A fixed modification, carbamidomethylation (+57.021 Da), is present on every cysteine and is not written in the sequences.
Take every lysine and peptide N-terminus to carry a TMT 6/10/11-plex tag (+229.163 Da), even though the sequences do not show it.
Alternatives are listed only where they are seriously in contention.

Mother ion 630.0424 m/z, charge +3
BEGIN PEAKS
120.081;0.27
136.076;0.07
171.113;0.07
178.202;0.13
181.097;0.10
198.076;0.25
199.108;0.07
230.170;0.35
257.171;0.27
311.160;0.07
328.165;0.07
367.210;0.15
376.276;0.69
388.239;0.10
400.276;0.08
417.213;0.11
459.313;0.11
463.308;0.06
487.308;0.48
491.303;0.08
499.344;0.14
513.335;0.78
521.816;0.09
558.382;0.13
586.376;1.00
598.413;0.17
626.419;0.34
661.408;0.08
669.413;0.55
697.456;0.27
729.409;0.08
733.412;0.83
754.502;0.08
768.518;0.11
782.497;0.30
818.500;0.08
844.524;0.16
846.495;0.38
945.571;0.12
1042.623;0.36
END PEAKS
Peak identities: 376.28 (y1), 513.34 (y2), 257.17 (y2²⁺), 626.42 (y3), 697.46 (y4), 844.52 (y5), 945.57 (y6), 1042.62 (y7), 521.82 (y7²⁺), 388.24 (b2), 487.31 (b3), 586.38 (b4), 733.41 (b5), 846.50 (b6), 669.41 (b5-CH4SO), 782.50 (b6-CH4SO), 459.31 (a3), 558.38 (a4), 818.50 (a6), 171.11 (int(PT-CO)), 181.10 (int(PT-H2O)), 199.11 (int(PT)), 417.21 (int(PTFA)), 120.08 (imm. F), 230.17 (intact tag)
Peptide: GTVVM[Oxidation]IPTFALHK
Conf.: secure, 99%
Other possibilities: nothing close
Formula: C82[13C]8H148N18[15N]2O21S
Theoretical neutral mass: 1887.1058 Da
Precursor error: -0.2 ppm
Intensity explained: 83%
Organism: Mus musculus
Neutral mass: 1887.105 Da
Order taken from the database: G1-T2

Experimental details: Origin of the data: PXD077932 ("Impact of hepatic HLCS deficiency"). The sample comes from Mus musculus. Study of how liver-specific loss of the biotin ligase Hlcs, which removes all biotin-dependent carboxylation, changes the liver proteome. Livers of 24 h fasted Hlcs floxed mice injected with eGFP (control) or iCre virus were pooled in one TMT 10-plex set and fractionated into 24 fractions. Sample details: run type: fraction series; material: liver; genotype: Hlcs floxed; time: 24 h fasted; tmt mix: eGFP-injected control and iCre-injected Hlcs liver knockout; fraction: 12. Enzyme used for proteolysis: trypsin. The instrument was Orbitrap Fusion Lumos, and the fragmentation method was HCD.